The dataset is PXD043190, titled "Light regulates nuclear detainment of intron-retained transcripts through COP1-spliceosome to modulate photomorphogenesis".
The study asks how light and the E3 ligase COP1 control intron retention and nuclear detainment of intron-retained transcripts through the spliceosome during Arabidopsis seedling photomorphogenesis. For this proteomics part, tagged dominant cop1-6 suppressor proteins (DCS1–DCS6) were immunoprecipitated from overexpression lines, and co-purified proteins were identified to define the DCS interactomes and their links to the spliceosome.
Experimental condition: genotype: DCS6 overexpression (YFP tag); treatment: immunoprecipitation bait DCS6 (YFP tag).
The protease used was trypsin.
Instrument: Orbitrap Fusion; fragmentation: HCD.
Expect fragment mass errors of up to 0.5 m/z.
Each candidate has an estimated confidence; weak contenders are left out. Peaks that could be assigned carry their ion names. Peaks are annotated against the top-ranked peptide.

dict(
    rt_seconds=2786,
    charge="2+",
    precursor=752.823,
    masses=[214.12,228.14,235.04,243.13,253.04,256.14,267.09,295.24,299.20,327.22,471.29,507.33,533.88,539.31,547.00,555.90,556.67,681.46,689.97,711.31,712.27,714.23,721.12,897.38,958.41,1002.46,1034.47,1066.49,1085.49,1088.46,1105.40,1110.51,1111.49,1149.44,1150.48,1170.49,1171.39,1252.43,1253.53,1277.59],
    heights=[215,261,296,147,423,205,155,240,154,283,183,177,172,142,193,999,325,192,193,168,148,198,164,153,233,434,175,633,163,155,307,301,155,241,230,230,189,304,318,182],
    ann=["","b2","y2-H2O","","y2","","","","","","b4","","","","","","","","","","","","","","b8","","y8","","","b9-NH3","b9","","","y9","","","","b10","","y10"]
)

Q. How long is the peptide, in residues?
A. 12 residues in total.

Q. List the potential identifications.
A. INQDTDRDFFM[Oxidation]S (0.99)

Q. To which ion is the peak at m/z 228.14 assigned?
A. Peak at m/z 228.14, assigned b2: the first 2 residues (IN), charge 1+.